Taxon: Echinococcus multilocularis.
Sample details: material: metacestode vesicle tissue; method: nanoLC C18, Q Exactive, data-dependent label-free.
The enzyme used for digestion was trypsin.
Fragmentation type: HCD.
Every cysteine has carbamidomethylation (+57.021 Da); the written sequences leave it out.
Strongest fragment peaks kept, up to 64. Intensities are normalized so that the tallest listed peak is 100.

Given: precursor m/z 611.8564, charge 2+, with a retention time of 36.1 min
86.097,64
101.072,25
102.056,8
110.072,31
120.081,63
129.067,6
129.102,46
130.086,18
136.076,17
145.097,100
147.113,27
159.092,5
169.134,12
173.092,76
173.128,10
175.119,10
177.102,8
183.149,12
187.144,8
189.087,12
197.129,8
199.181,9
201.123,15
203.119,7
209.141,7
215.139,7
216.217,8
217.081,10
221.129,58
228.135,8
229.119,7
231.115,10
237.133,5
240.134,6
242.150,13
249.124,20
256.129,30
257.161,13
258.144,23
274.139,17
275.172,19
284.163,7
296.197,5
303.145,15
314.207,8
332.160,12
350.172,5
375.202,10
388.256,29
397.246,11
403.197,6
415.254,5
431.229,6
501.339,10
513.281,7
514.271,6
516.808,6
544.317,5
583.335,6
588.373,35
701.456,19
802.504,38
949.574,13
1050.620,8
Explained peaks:
ion	m/z
immonium L/I	86.097
immonium Q	101.072
immonium F	120.081
y1-H2O	129.102
y1-NH3	130.086
a2	145.097
y1	147.113
b2	173.092
internal IS-CO	173.128
internal TI-CO	187.144
internal TI-H2O	197.129
internal IS	201.123
internal TI	215.139
internal TF-CO	221.129
internal TF-H2O	231.115
internal LQ	242.150
internal TF	249.124
b3-H2O	256.129
y2-H2O	257.161
y2-NH3	258.144
b3	274.139
y2	275.172
internal ISI-H2O	296.197
internal ISI	314.207
internal TFT-H2O	332.160
internal TFT	350.172
y3	388.256
b4-H2O	403.197
internal TISI	415.254
y4	501.339
y9-H2O++	516.808
y5	588.373
y6	701.456
y7	802.504
y8	949.574
y9	1050.620
Leading candidate: TATFTISILQK [99%]
PTMs: none | Molecular formula: C56H95N13O17 | Calculated monoisotopic mass: 1221.6969 Da | Intensity explained: 77% | Backbone bonds with an ion: 9 of 10 | Protein: RNA helicase (EmuJ_000150000, A0A087VZF6) | Measured neutral mass: 1221.698 Da